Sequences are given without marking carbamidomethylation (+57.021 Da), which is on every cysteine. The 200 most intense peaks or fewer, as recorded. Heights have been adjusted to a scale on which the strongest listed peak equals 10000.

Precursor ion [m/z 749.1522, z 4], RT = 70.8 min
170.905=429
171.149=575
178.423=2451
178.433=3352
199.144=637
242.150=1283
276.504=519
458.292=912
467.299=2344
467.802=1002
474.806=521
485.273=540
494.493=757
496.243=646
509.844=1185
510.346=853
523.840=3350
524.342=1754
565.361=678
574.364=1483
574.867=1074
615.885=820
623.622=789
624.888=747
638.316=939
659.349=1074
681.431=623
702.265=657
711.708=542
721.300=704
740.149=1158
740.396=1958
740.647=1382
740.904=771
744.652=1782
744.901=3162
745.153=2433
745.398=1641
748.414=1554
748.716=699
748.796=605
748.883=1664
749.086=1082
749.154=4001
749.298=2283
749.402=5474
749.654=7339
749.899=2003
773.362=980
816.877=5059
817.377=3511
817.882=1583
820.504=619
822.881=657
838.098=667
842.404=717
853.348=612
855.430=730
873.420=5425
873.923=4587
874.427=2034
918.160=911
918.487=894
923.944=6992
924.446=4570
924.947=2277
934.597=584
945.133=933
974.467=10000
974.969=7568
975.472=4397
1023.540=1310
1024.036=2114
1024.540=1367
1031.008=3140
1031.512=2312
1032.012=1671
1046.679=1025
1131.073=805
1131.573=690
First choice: LQLKHLSLLTTLSNRVCSQYAAYGEK
Estimated confidence: 90%
PTMs: only the fixed ones; Theoretical neutral mass: 2992.5804 Da; Bond coverage: 11 of 25; Protein match: Vitamin D-binding protein (GC, P02774); Protein's organism: Homo sapiens; Measured neutral mass: 2992.580 Da
Fragment ions: 242.150: b2, 458.292: b8-18^2, 467.299: b8^2, 467.802: b8^2 isotope, 496.243: y4, 523.840: b9^2, 524.342: b9^2 isotope, 565.361: b10-18^2, 574.364: b10^2, 574.867: b10^2 isotope, 615.885: b11-18^2, 624.888: b11^2, 638.316: y6, 681.431: b12^2, 744.652: precursor-18^4, 744.901: precursor-17^4, 745.153: precursor-17^4 isotope, 745.398: precursor-17^4 2nd isotope, 749.154: precursor^4, 749.402: precursor^4 isotope, 749.654: precursor^4 2nd isotope, 749.899: precursor^4 3rd isotope, 773.362: y13^2, 816.877: y14^2, 817.377: y14^2 isotope, 817.882: y14^2 2nd isotope, 820.504: b7, 873.420: y15^2, 873.923: y15^2 isotope, 874.427: y15^2 2nd isotope, 918.160: y24^3, 918.487: y24^3 isotope, 923.944: y16^2, 924.446: y16^2 isotope, 924.947: y16^2 2nd isotope, 974.467: y17^2, 974.969: y17^2 isotope, 975.472: y17^2 2nd isotope, 1031.008: y18^2, 1031.512: y18^2 isotope, 1032.012: y18^2 2nd isotope, 1046.679: b9, 1131.073: y20^2, 1131.573: y20^2 isotope

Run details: Species of origin: Homo sapiens. The sample: material: synovial fluid, immunoprecipitated; clinical group: rheumatoid arthritis. Digestion: trypsin. Spectra were acquired by HCD fragmentation; the instrument was Orbitrap Fusion Lumos.